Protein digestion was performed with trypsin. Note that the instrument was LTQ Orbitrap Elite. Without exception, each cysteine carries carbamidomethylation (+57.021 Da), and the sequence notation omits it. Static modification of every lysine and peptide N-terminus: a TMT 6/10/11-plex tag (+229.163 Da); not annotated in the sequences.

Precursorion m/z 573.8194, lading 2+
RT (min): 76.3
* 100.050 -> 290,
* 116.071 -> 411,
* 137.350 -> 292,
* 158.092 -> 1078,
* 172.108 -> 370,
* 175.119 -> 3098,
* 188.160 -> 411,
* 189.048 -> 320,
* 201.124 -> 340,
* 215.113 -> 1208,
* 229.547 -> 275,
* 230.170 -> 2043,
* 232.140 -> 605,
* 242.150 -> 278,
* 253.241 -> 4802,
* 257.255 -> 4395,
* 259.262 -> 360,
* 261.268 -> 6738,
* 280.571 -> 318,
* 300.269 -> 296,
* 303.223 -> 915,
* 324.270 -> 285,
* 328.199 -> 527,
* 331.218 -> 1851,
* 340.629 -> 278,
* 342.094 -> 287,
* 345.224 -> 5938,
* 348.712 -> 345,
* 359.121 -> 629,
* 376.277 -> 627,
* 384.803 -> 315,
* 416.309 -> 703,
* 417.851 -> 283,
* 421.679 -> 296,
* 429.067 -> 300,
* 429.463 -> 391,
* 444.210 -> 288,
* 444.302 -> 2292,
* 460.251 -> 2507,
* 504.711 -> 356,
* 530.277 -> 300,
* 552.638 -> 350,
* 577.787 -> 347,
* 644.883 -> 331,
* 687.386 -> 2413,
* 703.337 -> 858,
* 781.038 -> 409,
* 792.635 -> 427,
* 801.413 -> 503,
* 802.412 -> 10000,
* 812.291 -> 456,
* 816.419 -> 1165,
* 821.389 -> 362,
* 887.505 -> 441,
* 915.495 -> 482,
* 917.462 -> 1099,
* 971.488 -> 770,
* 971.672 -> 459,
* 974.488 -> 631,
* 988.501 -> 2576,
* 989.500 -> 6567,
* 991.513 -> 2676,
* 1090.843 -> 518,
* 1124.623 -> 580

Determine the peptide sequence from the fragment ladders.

The 2+ precursor at m/z 573.8194 corresponds to a neutral mass of 1145.624 Da.

y ladder, starting at 19.018 for water plus a proton, read from the C-terminus:
y1 175.119: +156.101 = R
y2 232.140: +57.021 = G
y3 345.224: +113.084 = L/I
y4 460.251: +115.027 = D
y6 703.337: +243.086 = perhaps D + Q, or E + N, or G + W (order unknown)
y7 816.419: +113.082 = L/I
Final y -> MH+: 330.21 = T with the terminal +229.16

b ions in order from the N-terminus, measured from a proton (1.007):
b1 331.218: +330.211 = T with the terminal +229.16
b2 444.302: +113.084 = L/I
b4 687.386: +243.084 = perhaps D + Q, or E + N, or G + W (order unknown)
b5 802.412: +115.026 = D
b6 915.495: +113.083 = L/I
Taking water and the last b ion from MH+ leaves 213.13 = perhaps G + R, or N + V (order unknown)

Together the steps give TL[243.084]DLGR, with each open stretch written as its mass. L = Leu or Ile.

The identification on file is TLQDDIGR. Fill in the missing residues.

The gap of 243.084 is QD, calculated 243.086.
Total: 1145.624 Da calculated, 1145.624 Da from the precursor.

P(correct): 0.98
Ions assigned:
175.119	y1
232.140	y2
345.224	y3
460.251	y4
703.337	y6
816.419	y7
331.218	b1
444.302	b2
687.386	b4
802.412	b5
915.495	b6
158.092	y1-NH3
215.113	y2-NH3
328.199	y3-NH3
303.223	a1
416.309	a2
887.505	a6
242.150	int. LQ
359.121	int. QDD
230.170	tag ion